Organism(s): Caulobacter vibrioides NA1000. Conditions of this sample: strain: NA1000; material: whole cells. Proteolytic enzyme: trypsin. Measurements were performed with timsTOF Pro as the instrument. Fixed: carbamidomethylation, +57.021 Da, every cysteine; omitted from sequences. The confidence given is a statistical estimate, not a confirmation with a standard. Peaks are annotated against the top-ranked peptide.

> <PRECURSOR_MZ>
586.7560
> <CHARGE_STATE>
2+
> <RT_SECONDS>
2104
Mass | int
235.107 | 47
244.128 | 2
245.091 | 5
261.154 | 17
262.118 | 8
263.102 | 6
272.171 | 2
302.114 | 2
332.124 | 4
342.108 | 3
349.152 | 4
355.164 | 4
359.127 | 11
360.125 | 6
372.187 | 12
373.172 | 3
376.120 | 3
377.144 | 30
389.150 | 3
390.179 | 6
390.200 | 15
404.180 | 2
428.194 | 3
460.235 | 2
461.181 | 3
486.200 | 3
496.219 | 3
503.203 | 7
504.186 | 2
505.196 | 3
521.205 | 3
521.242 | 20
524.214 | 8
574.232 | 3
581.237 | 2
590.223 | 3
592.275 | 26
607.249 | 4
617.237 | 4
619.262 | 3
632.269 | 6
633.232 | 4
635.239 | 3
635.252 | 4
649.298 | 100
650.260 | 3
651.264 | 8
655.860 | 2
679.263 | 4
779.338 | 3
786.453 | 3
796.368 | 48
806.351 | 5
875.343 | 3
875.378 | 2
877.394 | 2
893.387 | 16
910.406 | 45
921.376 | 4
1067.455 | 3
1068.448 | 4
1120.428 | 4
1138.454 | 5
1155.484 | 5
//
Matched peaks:
261.154 y2
390.200 y3
521.242 y4
592.275 y5
649.298 y6
796.368 y7
910.406 y8
263.102 b2
377.144 b3
524.214 b4
581.237 b5
244.128 y2-NH3
372.187 y3-H2O
373.172 y3-NH3
632.269 y6-NH3
779.338 y7-NH3
390.179 y7-NH3++
893.387 y8-NH3
245.091 b2-H2O
360.125 b3-NH3
635.252 b6-NH3
235.107 a2
349.152 a3
496.219 a4
262.118 internal FN
389.150 internal GAME
Match: DFNFGAMENK (0.99)
Mods: none; Molecular formula: C51H73N13O17S; Explained intensity: 76%; Bond coverage: 7 of 9; Species: Caulobacter vibrioides